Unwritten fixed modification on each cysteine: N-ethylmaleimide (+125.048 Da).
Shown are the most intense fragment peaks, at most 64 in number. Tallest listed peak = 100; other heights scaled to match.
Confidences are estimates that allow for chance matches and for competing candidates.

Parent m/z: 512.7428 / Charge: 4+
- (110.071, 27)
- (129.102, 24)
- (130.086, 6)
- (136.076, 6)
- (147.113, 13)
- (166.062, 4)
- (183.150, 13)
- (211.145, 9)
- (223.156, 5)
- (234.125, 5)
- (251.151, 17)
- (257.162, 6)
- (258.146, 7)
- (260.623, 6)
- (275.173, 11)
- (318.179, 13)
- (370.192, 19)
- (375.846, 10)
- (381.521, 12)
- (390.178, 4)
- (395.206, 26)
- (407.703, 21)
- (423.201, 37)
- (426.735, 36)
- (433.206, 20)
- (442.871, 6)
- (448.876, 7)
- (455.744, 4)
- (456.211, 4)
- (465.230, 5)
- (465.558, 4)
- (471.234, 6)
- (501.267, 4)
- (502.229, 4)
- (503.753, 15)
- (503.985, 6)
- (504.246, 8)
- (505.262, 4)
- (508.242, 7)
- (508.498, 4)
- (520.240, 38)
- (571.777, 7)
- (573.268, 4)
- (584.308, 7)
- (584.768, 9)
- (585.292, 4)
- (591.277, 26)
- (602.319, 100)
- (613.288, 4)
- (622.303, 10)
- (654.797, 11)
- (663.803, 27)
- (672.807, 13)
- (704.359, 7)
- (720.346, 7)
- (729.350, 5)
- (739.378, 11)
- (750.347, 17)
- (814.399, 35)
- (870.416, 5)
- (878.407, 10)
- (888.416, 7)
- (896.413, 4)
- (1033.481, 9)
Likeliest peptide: KGDTVTMHYH(ox)GTLASN(deam)GNK
Confidence in the match: 95%
Mods: oxidation on H10 and deamidation on N16
Error: -0.4 ppm
Share of listed intensity explained: 53%
Bonds covered: 10 of 18
Observed mass: 2046.942 Da
Peak annotations: y1 = 147.113, y3 = 318.179, y4 = 433.206, y5 = 520.240, y5^2 = 260.623, y6 = 591.277, y7 = 704.359, y10^2 = 508.242, b5 = 501.267, b6 = 602.319, b8 = 870.416, b9 = 1033.481, b12^2 = 672.807, b12^3 = 448.876, b13^2 = 729.350, y1-H2O = 129.102, y1-NH3 = 130.086, y5-H2O = 502.229, y6-H2O = 573.268, y9-NH3^2 = 423.201, b6-H2O = 584.308, b6-NH3 = 585.292, b10-H2O^2 = 584.768, b12-H2O^2 = 663.803, b13-H2O^2 = 720.346, immonium H = 110.071, immonium Y = 136.076

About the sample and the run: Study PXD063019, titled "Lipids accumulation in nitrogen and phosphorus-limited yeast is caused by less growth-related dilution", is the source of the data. The study covers Yarrowia lipolytica and Rhodotorula toruloides. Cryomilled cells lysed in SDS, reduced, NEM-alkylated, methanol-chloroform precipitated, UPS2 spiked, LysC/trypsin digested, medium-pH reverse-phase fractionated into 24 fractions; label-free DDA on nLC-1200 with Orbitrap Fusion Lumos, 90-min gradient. The peptides result from digestion with trypsin. Fragmentation method: HCD.